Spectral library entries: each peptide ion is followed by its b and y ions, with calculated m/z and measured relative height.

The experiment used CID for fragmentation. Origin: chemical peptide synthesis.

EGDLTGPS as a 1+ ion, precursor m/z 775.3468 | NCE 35
260.124 7 y3
302.098 9 b3
361.172 50 y4
415.182 11 b4
474.256 17 y5
516.230 69 b5
573.251 100 b6
589.283 3 y6
670.304 16 b7

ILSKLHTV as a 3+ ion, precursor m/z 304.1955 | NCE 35
219.134 2 y2
227.175 7 b2
342.706 48 y6^2+
397.250 2 b7^2+
399.248 100 y7^2+

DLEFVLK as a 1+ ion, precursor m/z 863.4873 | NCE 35
260.197 5 y2
358.161 34 b3
359.265 15 y3
505.229 67 b4
506.334 41 y4
604.298 76 b5
635.376 11 y5
717.382 36 b6
748.460 100 y6

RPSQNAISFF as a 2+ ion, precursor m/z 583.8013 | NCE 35
166.086 2 y1
254.161 5 b2
313.155 31 y2
327.670 2 b6^2+
384.212 4 b7^2+
400.187 26 y3
427.728 9 b8^2+
469.252 9 b4
501.262 66 b9^2+
513.271 8 y4
654.332 17 b6
698.351 2 y6
767.416 100 b7
854.448 47 b8
913.441 2 y8
1001.516 19 b9

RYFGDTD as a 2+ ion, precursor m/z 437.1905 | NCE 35
134.045 15 y1
235.092 26 y2
262.634 2 b4^2+
320.172 11 b2
350.119 7 y3
370.672 36 b6^2+
407.141 13 y4
467.240 19 b3
524.262 11 b4
554.209 24 y5
639.289 41 b5
717.273 3 y6
740.336 100 b6

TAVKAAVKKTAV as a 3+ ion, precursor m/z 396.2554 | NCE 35
173.092 15 b2
189.123 1 y2
272.160 2 b3
273.684 2 y5^2+
290.171 2 y3
321.203 2 b7^2+
323.218 6 y6^2+
358.737 4 y7^2+
385.250 20 b8^2+
400.255 1 b4
418.266 3 y4
449.298 17 b9^2+
458.303 42 y9^2+
471.293 7 b5
499.821 10 b10^2+
507.837 100 y10^2+
535.340 23 b11^2+
542.330 5 b6
543.356 30 y11^2+
546.361 9 y5
641.398 2 b7
645.429 2 y6
716.466 1 y7
787.504 6 y8

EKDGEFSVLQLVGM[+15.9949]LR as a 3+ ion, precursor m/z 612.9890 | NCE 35
175.119 1 y1
258.145 2 b2
288.203 7 y2
296.168 4 y5^2+
352.710 5 y6^2+
416.739 3 y7^2+
430.193 2 b4
435.238 11 y3
446.706 2 b8^2+
473.281 8 y8^2+
492.260 100 y4
503.248 9 b9^2+
522.815 9 y9^2+
559.236 8 b5
566.331 4 y10^2+
567.277 15 b10^2+
591.328 70 y5
623.819 16 b11^2+
673.354 45 b12^2+
701.864 10 b13^2+
704.412 29 y6
706.304 5 b6
775.382 12 b14^2+
790.411 1 y14^2+
793.336 4 b7
831.924 6 b15^2+
832.471 26 y7
854.459 1 y15^2+
892.405 7 b8
945.555 2 y8
1005.489 6 b9
1133.547 3 b10
1246.631 1 b11

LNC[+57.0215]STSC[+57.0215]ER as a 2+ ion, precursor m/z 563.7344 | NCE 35
175.119 4 y1
228.134 24 b2
276.116 1 y4^2+
304.162 7 y2
370.156 1 y6^2+
388.165 27 b3
450.171 51 y7^2+
464.192 22 y3
475.197 5 b4
507.192 40 y8^2+
551.224 51 y4
576.245 3 b5
652.272 40 y5
663.277 3 b6
739.304 69 y6
823.307 2 b7
899.335 100 y7
952.350 4 b8
1013.378 6 y8

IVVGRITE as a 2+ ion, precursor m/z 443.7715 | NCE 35
213.160 26 b2
312.228 1 b3
362.192 2 y3
387.229 4 y7^2+
674.383 100 y6
773.452 10 y7